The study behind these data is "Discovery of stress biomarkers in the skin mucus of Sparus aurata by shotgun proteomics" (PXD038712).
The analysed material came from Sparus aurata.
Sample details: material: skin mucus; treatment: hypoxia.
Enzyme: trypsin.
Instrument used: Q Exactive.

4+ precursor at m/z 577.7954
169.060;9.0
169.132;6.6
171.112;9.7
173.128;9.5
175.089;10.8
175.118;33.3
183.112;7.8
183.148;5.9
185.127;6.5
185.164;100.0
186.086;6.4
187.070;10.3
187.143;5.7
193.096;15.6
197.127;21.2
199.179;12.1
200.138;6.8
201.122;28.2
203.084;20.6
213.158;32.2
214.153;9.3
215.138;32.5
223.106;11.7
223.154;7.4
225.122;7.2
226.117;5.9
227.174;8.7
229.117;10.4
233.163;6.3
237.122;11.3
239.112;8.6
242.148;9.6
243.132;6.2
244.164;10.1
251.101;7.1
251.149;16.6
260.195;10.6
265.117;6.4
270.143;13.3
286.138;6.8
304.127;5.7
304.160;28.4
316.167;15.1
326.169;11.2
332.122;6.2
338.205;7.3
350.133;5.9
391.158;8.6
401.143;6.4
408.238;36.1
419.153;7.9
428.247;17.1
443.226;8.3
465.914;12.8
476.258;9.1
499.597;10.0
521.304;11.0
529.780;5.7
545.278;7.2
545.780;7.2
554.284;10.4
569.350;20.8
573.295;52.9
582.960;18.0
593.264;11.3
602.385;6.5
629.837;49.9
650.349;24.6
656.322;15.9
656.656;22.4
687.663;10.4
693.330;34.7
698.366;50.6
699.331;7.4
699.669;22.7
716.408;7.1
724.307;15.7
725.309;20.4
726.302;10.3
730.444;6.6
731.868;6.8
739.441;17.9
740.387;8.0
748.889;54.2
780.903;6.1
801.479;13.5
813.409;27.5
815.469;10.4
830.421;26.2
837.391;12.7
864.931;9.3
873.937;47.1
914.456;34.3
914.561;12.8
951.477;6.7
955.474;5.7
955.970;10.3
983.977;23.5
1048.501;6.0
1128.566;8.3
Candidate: IVEGYSYTHLSAGDLLREER 99%
Calculated mass: 2307.1495 Da; Intensity explained: 55%; Source protein: UMP-CMP kinase (CMPK1, A0A671WXY1); Location: 46-65; Taxon: Sparus aurata
Labelled peaks: 169.06 EG-H2O internal | 173.13 LS-CO internal | 175.12 y(1) | 183.11 LS-H2O internal | 185.16 a(2) | 187.07 EG internal | 199.18 LL-CO internal | 201.12 LS internal | 213.16 b(2) | 223.11 YS-CO internal | 223.15 HL-CO internal | 227.17 LL internal | 229.12 VE internal | 237.12 YT-CO internal | 239.11 TH internal | 251.10 YS internal | 251.15 HL internal | 265.12 YT internal | 286.14 VEG internal | 304.16 y(2) | 332.12 EGY-H2O internal | 350.13 EGY internal | 408.24 y(6)^2 | 465.91 y(12)^3 | 499.60 y(13)^3 | 529.78 y(9)^2 | 573.30 y(10)^2 | 582.96 y(15)^3 | 629.84 y(11)^2 | 656.32 y(17)^3 | 656.66 y(17)^3 iso1 | 698.37 y(12)^2 | 699.33 y(18)^3 | 748.89 y(13)^2 | 815.47 y(6) | 830.42 y(14)^2 | 864.93 y(15)-H2O^2 | 873.94 y(15)^2 | 955.47 y(16)^2 | 955.97 y(16)^2 iso1 | 983.98 y(17)^2 | 1048.50 y(18)^2 | 1128.57 y(10)-NH3